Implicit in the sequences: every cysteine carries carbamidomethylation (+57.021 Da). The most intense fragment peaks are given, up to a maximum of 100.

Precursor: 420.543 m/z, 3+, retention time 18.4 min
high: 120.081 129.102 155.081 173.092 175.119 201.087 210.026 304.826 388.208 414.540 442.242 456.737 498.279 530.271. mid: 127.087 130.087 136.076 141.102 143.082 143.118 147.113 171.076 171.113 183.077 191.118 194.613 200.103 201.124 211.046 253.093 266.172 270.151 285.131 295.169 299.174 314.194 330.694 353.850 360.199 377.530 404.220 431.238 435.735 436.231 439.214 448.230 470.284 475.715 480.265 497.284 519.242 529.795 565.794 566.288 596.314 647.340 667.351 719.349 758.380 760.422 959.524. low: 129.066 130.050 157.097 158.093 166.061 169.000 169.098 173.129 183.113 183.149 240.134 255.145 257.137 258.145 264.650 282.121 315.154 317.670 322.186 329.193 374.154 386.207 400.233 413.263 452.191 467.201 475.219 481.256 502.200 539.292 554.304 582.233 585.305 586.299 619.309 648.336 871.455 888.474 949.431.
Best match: EAFHDETVRR
How sure: 99%
Molecular formula: C53H82N18O18; Theoretical neutral mass: 1258.6054 Da; Intensity explained: 41%; Bond coverage: 7 of 9; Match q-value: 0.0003; Measured neutral mass: 1258.607 Da; Residues whose order the peaks leave open: T7-R9
Fragment matches: 120.081 F immonium, 158.093 y1-NH3, 173.092 a2, 175.119 y1, 183.077 b2-H2O, 201.087 b2, 266.172 y4²⁺, 304.826 y7³⁺, 314.194 y2-NH3, 330.694 y5²⁺, 353.850 y8³⁺, 377.530 y9³⁺, 388.208 y6²⁺, 413.263 y3-NH3, 414.540 prec-H2O³⁺, 456.737 y7²⁺, 467.201 b4-H2O, 530.271 y8²⁺, 565.794 y9²⁺, 582.233 b5-H2O, 758.380 y6-NH3

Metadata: Sampled organism(s): Sporothrix sp. Protein cleavage by trypsin. Fragmentation by HCD; spectra measured on Orbitrap Exploris 480.